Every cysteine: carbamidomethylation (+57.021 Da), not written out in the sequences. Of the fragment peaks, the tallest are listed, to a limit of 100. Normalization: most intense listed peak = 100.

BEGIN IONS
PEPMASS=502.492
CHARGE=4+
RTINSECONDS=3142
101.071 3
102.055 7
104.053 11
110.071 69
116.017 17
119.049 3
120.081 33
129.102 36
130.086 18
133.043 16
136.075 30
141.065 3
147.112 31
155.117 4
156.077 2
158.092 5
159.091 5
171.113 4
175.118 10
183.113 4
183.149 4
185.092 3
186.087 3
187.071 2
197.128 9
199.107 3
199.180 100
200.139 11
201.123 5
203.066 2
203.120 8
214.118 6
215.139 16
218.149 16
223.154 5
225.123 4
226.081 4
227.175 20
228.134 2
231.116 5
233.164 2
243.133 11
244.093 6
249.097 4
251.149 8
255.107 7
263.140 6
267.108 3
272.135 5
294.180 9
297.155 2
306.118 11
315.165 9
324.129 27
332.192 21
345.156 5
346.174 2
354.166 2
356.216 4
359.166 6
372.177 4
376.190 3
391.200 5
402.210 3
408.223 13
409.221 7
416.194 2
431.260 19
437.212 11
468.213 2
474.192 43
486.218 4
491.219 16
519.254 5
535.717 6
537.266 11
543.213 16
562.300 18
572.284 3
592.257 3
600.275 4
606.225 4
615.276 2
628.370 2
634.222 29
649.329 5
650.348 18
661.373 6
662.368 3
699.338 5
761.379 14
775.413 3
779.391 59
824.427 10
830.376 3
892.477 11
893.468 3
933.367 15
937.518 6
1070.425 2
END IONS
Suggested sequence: DRSDCLGEHLYVMVNAK (99%)
Modified residues: only the fixed ones | Elemental formula: C84H135N25O28S2 | Calculated mass: 2005.9350 Da | Bond coverage: 13 of 16 | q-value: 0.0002 | Protein: Methylosome subunit pICln (CLNS1A, P54105) | Location: 69-85 | Species: Homo sapiens | Neutral mass: 2005.939 Da | Residues whose order the peaks leave open: D1-R2, L6-E8
Assignments: y1 (147.112), y2 (218.149), y3 (332.192), y4 (431.260), y5 (562.300), y6 (661.373), y7 (824.427), y8 (937.518), b2 (272.135), b3 (359.166), b4 (474.192), b5 (634.222), b8 (933.367), b9 (1070.425), b9 2+ (535.717), b10 2+ (592.257), y1-H2O (129.102), y1-NH3 (130.086), y2-H2O (200.139), y2-NH3 (201.123), y3-NH3 (315.165), b2-NH3 (255.107), a5 (606.225), internal GEH-H2O (306.118), internal GEH (324.129), internal MVN (345.156), internal MVNA (416.194), internal LGEH (437.212), Imm-E (102.055), Imm-M (104.053), Imm-H (110.071), Imm-C(cam) (133.043), Imm-Y (136.075)
Probably mixed in: LIEIENFK (2+, m/z 503.28): b2 (227.175), y2 (294.180), b3 (356.216), y3 (408.223), y4 (537.266), y5 (650.348), y6 (779.391), y7 (892.477)

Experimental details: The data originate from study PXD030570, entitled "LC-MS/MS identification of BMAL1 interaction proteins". Sample species: Homo sapiens. Pull-down proteins separated by gel; bands excised and in-gel digested; nanoLC (Easy nLC 1000) coupled to Q Exactive, data-dependent acquisition, MS1 resolution 70,000, m/z 300–1600. Proteolytic enzyme: trypsin. Precursors were fragmented using HCD; instrument: Q Exactive.